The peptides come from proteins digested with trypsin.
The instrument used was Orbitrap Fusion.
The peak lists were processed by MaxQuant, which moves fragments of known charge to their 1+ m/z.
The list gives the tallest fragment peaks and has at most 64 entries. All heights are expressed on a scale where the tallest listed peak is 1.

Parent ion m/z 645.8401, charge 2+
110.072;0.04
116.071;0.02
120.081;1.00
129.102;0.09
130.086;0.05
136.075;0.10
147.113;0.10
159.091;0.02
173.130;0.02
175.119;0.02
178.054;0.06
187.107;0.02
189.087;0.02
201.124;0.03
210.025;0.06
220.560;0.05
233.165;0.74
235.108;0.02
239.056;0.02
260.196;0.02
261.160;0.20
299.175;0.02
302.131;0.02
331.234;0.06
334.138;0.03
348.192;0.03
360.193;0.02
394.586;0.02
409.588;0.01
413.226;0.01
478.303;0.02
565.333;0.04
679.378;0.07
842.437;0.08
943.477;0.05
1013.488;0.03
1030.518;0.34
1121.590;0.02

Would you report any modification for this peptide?
The answer is no.

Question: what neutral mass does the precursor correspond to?
Mass (neutral) 1289.666 Da, computed as (m/z − 1.00728) × 2.

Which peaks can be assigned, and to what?
147.113 y(1) +K
260.196 y(2) +I
331.234 y(3) +A
478.303 y(4) +F
565.333 y(5) +S
679.378 y(6) +N
842.437 y(7) +Y
1030.518 y(9) +ST
261.160 b(2) +FL
348.192 b(3) +S
129.102 y(1)-H2O
130.086 y(1)-NH3
233.165 a(2)
173.130 int(LS-CO)
189.087 int(ST)
201.124 int(LS)
235.108 int(SF)
120.081 immonium F
136.075 immonium Y

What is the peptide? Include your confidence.
FLSTYNSFAIK (firm)

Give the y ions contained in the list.
y1, y2, y3, y4, y5, y6, y7 and y9.